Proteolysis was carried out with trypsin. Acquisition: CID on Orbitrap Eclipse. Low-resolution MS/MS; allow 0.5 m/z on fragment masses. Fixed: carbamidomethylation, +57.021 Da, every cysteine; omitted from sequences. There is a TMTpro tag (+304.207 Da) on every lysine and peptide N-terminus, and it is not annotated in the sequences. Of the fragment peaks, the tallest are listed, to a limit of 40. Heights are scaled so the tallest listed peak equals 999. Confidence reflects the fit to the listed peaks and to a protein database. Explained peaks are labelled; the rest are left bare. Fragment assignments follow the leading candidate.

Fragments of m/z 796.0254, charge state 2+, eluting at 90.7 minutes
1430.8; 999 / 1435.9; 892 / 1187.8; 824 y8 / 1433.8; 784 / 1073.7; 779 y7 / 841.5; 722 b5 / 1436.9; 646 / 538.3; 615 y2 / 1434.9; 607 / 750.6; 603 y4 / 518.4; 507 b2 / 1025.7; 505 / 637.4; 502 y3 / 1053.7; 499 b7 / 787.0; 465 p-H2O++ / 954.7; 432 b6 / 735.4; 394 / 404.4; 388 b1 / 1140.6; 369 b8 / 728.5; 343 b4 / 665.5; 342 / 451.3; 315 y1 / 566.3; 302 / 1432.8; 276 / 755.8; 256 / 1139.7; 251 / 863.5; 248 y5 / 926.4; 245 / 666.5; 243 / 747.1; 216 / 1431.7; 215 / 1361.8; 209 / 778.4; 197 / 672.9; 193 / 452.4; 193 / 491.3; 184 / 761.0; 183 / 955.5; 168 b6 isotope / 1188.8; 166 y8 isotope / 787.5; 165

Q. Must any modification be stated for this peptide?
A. No, nothing to report.

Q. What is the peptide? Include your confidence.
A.
* VNPLLLVSK, secure, 99%

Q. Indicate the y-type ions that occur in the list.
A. y1, y2, y3, y4, y5, y7 and y8.

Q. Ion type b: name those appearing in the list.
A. b1, b2, b4, b5, b6, b7 and b8.

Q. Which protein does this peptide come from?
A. Dihydrolipoamide acetyltransferase component of pyruvate dehydrogenase complex (KY5_4135, A0A291QCG1), residues 298 to 306.

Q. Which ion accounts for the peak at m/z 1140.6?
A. The ion b8 gives the peak at m/z 1140.6; it corresponds to the first 8 residues (VNPLLLVS), charge 1+.